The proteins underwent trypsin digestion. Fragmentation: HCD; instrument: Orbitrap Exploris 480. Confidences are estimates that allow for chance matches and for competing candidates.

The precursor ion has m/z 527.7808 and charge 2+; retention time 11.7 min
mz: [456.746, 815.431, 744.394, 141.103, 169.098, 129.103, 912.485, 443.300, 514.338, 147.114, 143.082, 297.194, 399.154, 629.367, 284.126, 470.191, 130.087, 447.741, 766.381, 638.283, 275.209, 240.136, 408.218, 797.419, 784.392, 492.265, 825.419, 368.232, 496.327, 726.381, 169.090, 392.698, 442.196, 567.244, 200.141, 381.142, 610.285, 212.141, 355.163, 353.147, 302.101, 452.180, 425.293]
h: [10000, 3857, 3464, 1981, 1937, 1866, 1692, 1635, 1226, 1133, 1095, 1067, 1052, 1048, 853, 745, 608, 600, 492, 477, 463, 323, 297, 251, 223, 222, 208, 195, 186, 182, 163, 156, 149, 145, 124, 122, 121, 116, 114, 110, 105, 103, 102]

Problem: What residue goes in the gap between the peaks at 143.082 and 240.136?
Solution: The gap comes to 97.054. The residue that fits is proline (P), residue mass 97.053.

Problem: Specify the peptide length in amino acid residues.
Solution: Its length is 11 residues.

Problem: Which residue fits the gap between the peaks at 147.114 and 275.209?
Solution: Taking the difference yields 128.095, in agreement with lysine (K), residue mass 128.095.

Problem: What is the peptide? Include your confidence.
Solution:
1. AAPADDAPAKK, 99%

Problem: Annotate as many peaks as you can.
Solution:
- y1-H2O, 129.103
- y1-NH3, 130.087
- internal-AP-CO, 141.103
- b2, 143.082
- y1, 147.114
- internal-AP, 169.098
- internal-AK, 200.141
- a3, 212.141
- b3, 240.136
- y2, 275.209
- internal-PAD, 284.126
- internal-PAK, 297.194
- internal-ADD, 302.101
- internal-APAD, 355.163
- internal-APAK, 368.232
- internal-PADD, 399.154
- y8++, 408.218
- y4-H2O, 425.293
- y4, 443.300
- y9-H2O++, 447.741
- y9++, 456.746
- internal-PADDA, 470.191
- y10++, 492.265
- y5, 514.338
- internal-PADDAP, 567.244
- y6, 629.367
- y7-H2O, 726.381
- y7, 744.394
- y8-H2O, 797.419
- y8, 815.431
- y9, 912.485

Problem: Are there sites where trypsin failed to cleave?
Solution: Yes, 1: after K10.

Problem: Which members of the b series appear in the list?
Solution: b2 and b3.